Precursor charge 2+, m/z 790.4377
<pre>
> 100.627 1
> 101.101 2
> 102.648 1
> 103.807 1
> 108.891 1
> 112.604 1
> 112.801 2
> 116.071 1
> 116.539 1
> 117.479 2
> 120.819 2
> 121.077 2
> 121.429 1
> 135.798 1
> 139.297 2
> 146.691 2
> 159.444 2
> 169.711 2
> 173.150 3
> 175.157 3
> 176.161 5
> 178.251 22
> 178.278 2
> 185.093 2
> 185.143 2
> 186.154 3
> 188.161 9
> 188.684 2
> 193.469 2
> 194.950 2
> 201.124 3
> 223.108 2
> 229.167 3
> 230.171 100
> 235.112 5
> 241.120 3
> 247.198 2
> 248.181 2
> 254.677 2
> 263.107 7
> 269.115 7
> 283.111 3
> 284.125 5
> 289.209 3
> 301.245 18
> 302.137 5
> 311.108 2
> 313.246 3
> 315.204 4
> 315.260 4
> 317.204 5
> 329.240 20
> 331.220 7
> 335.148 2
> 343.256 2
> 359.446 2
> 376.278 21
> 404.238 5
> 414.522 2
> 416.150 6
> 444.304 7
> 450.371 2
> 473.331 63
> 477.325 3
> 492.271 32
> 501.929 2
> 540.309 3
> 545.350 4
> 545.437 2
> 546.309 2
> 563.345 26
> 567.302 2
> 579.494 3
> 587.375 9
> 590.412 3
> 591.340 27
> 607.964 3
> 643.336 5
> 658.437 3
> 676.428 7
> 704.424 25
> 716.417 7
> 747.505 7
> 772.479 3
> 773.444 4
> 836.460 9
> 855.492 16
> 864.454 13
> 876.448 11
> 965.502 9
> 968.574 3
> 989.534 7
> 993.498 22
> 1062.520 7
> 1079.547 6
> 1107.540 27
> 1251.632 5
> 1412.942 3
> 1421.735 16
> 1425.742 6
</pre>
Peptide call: [TMT6plex]-VM[Dioxidation]VIC[Carbamidomethyl]ENPK[TMT6plex] (90%)
Mods: a TMT 6/10/11-plex tag on the N-terminus, dioxidation on M2, carbamidomethylation on C5 and a TMT 6/10/11-plex tag on K9
Elemental formula: C62[13C]8H120N14[15N]2O20S2
Theoretical neutral mass: 1578.8515 Da
Intensity explained: 63%
Bond coverage: 8 of 8
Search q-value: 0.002
Protein's organism: Desulfitobacterium hafniense
Stretches of unproven order: none
Peak annotations: 230.171: intact tag | 235.112: internal M[Dioxidation]V-CO | 263.107: internal M[Dioxidation]V | 301.245: a1 | 329.240: b1 | 376.278: y1 | 473.331: y2 | 492.271: b2 | 563.345: a3 | 587.375: y3 | 591.340: b3 | 676.428: a4 | 704.424: b4 | 716.417: y4 | 836.460: a5 | 864.454: b5 | 876.448: y5 | 965.502: a6 | 989.534: y6 | 993.498: b6 | 1079.547: a7 | 1107.540: b7 | 1251.632: y8

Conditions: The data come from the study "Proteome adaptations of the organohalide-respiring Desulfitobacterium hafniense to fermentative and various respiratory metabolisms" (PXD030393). The specimen is from Desulfitobacterium hafniense DCB-2. Sample details: strain: DCB-2; material: cells; extract: OFF-Gel peptide fraction; fraction: 07. Cleavage enzyme: trypsin. These are HCD spectra acquired on Orbitrap Fusion Lumos.